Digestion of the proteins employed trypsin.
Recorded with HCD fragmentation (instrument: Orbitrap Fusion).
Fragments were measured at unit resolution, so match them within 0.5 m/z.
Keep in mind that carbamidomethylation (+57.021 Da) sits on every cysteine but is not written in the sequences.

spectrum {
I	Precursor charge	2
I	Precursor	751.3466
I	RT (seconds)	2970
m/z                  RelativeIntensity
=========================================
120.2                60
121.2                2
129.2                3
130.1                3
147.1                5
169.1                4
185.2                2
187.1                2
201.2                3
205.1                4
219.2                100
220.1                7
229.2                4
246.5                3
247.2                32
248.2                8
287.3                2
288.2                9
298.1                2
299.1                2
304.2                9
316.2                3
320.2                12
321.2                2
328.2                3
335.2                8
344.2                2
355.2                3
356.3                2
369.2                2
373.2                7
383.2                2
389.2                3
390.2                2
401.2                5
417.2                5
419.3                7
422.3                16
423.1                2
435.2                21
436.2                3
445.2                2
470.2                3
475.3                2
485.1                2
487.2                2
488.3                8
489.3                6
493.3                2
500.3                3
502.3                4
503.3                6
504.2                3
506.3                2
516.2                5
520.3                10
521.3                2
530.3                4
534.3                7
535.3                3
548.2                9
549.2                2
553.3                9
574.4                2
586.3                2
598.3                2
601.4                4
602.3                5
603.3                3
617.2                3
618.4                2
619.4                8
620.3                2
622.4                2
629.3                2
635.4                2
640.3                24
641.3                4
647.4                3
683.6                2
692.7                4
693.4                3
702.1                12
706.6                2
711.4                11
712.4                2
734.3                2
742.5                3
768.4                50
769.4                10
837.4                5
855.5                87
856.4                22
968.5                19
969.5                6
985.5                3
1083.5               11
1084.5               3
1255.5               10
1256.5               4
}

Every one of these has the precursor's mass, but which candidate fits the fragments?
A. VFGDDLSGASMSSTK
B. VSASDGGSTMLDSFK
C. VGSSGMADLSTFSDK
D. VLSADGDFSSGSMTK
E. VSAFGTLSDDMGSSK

The answer is VFGDDLSGASMSSTK, option A. How many b and y ions does each candidate match? 21 for A, 8 for B, 3 for C, 5 for D and 8 for E.

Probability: 99%
Matched peaks: a2 at 219.2, y9 at 855.5, imm F at 120.2, y8 at 768.4, b2 at 247.2, y6 at 640.3, y9 isotope at 856.4, y10 at 968.5, y4 at 422.3, y14^2 at 702.1, y11 at 1083.5, y7 at 711.4, y13 at 1255.5, y8 isotope at 769.4, y5 at 553.3, b3 at 304.2, y3 at 335.2, y2 at 248.2, b4 at 419.3, b5 at 534.3, y10 isotope at 969.5, b4-H2O at 401.2, b5-H2O at 516.2, y9-H2O at 837.4, y1 at 147.1, y6 isotope at 641.3, y13 isotope at 1256.5, b2-H2O at 229.2, y1-H2O at 129.2, y11 isotope at 1084.5, y7-H2O at 693.4, b6 at 647.4, b6-H2O at 629.3, y6-H2O at 622.4, b7 at 734.3, a5 at 506.3, y4 isotope at 423.1, y7 isotope at 712.4